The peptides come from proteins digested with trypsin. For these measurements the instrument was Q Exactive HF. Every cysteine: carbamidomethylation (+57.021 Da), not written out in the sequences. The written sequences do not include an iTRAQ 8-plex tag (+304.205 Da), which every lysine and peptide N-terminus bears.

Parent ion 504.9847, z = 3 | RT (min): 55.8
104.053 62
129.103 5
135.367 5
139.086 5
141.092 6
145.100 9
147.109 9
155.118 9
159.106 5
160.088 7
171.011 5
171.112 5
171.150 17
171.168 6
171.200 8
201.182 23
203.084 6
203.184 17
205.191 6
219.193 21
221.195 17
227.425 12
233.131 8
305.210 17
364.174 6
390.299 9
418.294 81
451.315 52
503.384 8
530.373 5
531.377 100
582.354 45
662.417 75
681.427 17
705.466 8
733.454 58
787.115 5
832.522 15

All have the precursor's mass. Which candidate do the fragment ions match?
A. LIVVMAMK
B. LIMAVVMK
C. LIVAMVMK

Candidate B: LIMAVVMK.

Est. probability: 0.99
Annotation: imm(M) 104.053, int. AV 171.112, int. MA 203.084, tag ion 305.210, a1 390.299, b1 418.294, y1 451.315, a2 503.384, b2 531.377, y2 582.354, b3 662.417, y3 681.427, b4 733.454, b5 832.522